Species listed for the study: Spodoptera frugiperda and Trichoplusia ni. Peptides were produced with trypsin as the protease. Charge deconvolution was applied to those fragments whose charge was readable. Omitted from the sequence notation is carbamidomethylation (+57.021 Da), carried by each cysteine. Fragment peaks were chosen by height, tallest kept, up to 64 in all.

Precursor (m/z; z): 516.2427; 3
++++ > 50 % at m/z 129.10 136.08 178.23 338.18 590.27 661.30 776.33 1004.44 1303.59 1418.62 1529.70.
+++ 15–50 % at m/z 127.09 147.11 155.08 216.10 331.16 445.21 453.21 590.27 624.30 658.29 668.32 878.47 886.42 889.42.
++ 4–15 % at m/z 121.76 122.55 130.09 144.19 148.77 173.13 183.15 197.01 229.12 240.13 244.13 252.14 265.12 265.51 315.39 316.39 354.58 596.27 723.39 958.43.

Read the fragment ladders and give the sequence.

With m/z 516.2427 and charge 3+, the precursor has a neutral mass of 1545.706 Da.

Beginning at water plus a proton (19.018), read the y ions from the C-terminus:
y2 338.18: +319.16 = a gap that fits R + Y (order open)
y3 453.21: +115.03 = D
y4 590.27: +137.06 = H
y5 661.30: +71.03 = A
y6 776.33: +115.03 = D
y7 889.42: +113.09 = L/I
y8 1004.44: +115.02 = D
y(n) 1303.59: +299.15 = a gap that fits L/I + W (order open)
y(n) 1418.62: +115.03 = possibly D
Last y ion to MH+: 128.09 = K

We read the b series from the N-terminus, starting from a proton (1.007):
b2 244.13: +243.12 = a gap that fits D + K, or R + S (order open)
b(n) 658.29: +414.16 = a gap (residues unknown)
b(n) 886.42: +228.13 = a gap that fits D + L/I, or E + V (order open)

Result: K<115.03><299.15>DLDAHD<319.16>, incomplete where a mass is shown. Leu and Ile weigh the same, so both are written L.

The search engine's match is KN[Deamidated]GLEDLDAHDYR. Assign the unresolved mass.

Gap 115.03 -> N[Deamidated] (115.027)
Gap 299.15 -> GLE (299.148)
Gap 319.16 -> YR (319.164)
Whole peptide: calculated 1545.706 Da, measured 1545.706.

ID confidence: 98%
Annotation: 338.18 -> y2 +YR, 453.21 -> y3 +D, 590.27 -> y4 +H, 661.30 -> y5 +A, 331.16 -> y5++, 776.33 -> y6 +D, 889.42 -> y7 +L, 445.21 -> y7++, 1004.44 -> y8 +D, 1303.59 -> y11 +GLE, 1418.62 -> y12 +N[Deamidated], 244.13 -> b2 +KN[Deamidated], 658.29 -> b6, 886.42 -> b8 +LD, 596.27 -> b11-H2O++, 136.08 -> imm. Y